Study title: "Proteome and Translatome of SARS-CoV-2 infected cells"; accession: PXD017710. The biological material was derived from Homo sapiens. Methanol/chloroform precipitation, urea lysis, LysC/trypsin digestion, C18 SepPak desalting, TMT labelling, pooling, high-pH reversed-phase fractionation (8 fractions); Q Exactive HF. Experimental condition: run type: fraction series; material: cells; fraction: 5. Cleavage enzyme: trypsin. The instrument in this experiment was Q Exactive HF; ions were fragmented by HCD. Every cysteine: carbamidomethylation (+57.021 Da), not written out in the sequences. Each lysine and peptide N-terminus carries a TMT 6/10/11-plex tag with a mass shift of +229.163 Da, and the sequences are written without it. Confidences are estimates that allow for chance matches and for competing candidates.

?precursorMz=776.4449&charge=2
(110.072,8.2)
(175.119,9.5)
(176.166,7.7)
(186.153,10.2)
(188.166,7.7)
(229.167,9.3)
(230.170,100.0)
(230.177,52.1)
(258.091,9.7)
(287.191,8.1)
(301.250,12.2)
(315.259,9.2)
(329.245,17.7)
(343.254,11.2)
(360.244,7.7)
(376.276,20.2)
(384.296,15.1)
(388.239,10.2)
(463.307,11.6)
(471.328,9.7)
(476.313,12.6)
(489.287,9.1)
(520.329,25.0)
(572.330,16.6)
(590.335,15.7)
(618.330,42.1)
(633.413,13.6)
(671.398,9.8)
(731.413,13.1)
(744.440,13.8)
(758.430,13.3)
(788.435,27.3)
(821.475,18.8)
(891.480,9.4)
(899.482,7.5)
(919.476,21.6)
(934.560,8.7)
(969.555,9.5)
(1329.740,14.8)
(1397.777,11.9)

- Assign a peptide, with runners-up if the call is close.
  * GTTEIGMIGSK (prob. 99%)

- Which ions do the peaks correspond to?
  y1 (376.276), y2 (463.307), y3 (520.329), y4 (633.413), y6 (821.475), y7 (934.560), b1 (287.191), b2 (388.239), b3 (489.287), b4 (618.330), b5 (731.413), b6 (788.435), b7 (919.476), a2 (360.244), a4 (590.335), a7 (891.480), intact tag (230.170)

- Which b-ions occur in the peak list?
  b1, b2, b3, b4, b5, b6 and b7.

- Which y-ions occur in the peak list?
  y1, y2, y3, y4, y6 and y7.

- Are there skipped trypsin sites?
  None were missed.